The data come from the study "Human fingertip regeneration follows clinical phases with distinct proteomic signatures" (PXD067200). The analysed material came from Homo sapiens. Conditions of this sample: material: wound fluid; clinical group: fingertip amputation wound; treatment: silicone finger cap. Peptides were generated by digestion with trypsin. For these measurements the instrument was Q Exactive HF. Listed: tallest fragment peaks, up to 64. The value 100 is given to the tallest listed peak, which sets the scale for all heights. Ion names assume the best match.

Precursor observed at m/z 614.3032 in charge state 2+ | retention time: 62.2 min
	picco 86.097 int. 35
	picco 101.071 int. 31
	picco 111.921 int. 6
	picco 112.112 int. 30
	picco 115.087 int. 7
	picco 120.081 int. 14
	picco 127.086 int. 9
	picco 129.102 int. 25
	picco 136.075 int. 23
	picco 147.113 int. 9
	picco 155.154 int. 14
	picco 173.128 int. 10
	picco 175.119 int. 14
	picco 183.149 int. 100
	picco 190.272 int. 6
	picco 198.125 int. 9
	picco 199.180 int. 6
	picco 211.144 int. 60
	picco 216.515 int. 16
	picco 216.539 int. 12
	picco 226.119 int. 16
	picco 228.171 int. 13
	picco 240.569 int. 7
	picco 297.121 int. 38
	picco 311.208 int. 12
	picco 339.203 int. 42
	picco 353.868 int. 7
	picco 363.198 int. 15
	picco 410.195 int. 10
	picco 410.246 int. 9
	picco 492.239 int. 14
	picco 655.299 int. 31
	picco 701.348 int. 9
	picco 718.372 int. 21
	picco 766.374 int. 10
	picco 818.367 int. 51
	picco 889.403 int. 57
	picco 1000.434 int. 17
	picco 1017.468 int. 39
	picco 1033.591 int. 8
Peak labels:
m/z 175.119: y(1) +R
m/z 363.198: y(3) +ST
m/z 492.239: y(4) +E
m/z 655.299: y(5) +Y
m/z 818.367: y(6) +Y
m/z 889.403: y(7) +A
m/z 1017.468: y(8) +Q
m/z 211.144: b(2) +(+26)-LA
m/z 339.203: b(3) +Q
m/z 410.246: b(4) +A
m/z 1000.434: y(8)-17
m/z 112.112: a(1)
m/z 183.149: a(2)
m/z 311.208: a(3)
m/z 86.097: L/I immonium
m/z 101.071: Q immonium
m/z 136.075: Y immonium
Top candidate: (+26)-LAQAYYESTR
How sure: probable
Modified residues: an acetaldehyde adduct on the N-terminus; Calculated mass: 1226.5932 Da; Cleavages seen: 7 of 9; From protein: Filaggrin (FLG, P20930); Protein positions: 81-90; Observed mass: 1226.592 Da; Stretches of unproven order: L1-A2, S8-T9